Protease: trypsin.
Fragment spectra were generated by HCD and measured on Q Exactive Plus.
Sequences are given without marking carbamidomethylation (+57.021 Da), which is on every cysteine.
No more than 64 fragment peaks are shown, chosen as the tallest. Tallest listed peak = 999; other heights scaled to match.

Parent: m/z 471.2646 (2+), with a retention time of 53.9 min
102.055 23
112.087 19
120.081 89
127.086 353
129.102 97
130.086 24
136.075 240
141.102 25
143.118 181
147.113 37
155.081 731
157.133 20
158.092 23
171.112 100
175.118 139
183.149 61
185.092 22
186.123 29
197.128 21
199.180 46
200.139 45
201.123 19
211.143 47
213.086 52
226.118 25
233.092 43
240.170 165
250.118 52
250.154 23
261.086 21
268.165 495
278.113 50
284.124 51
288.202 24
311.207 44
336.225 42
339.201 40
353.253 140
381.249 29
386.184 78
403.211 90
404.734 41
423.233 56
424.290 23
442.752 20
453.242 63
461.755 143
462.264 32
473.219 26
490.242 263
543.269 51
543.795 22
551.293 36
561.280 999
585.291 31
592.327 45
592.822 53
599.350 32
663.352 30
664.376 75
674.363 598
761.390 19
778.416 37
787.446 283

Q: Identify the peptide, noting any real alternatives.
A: GPLIASPMR, 99%

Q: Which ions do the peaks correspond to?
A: immonium R-NH3 = 112.087; a2 = 127.086; b2 = 155.081; y1-NH3 = 158.092; y1 = 175.118; internal-PL-CO = 183.149; internal-SP = 185.092; internal-PL = 211.143; a3 = 240.170; b3-H2O = 250.154; b3 = 268.165; a4 = 353.253; b4 = 381.249; y3-NH3 = 386.184; y3 = 403.211; y8 2+ = 442.752; y4-NH3 = 473.219; y4 = 490.242; y5-H2O = 543.269; y5 = 561.280; y6 = 674.363; y7 = 787.446

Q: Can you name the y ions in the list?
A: y1, y3, y4, y5, y6, y7 and y8.

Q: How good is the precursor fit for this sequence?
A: The calculated m/z comes out at 471.2655, for an error of -1.9 ppm.